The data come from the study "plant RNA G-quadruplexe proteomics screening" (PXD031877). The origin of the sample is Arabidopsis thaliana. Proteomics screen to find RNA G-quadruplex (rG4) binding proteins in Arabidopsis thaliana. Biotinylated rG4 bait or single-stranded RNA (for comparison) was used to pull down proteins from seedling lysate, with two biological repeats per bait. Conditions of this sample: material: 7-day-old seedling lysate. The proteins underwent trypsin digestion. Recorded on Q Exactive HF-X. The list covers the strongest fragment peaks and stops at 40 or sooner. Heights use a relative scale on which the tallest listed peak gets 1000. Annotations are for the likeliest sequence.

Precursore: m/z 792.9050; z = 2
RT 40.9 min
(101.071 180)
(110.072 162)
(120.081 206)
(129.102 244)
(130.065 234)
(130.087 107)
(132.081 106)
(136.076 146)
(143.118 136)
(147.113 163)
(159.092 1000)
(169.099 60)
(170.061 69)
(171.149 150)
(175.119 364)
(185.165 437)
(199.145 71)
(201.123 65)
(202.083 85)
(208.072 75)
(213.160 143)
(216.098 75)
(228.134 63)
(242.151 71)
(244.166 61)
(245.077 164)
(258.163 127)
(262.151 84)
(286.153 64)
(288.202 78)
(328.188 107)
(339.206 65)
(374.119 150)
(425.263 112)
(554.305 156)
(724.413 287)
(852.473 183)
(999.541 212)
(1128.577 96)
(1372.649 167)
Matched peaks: 175.119 -> y1 +R, 288.202 -> y2 +L, 425.263 -> y3 +H, 554.305 -> y4 +E, 724.413 -> y6 +GI, 852.473 -> y7 +Q, 999.541 -> y8 +F, 1128.577 -> y9 +E, 1372.649 -> y11 +DE, 213.160 -> b2 +LV, 328.188 -> b3 +D, 185.165 -> a2, 245.077 -> int. DE, 374.119 -> int. DEE, 101.071 -> imm. Q, 110.072 -> imm. H, 120.081 -> imm. F
Sequence: LVDEEFQGIEHLR
Probability correct: 0.99
Error: +0.7 ppm
Bond coverage: 10 of 12
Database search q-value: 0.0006
Protein: DEAD-box ATP-dependent RNA helicase 39 (RH39, Q56X76)
Location: 319-331
Protein's organism: Arabidopsis thaliana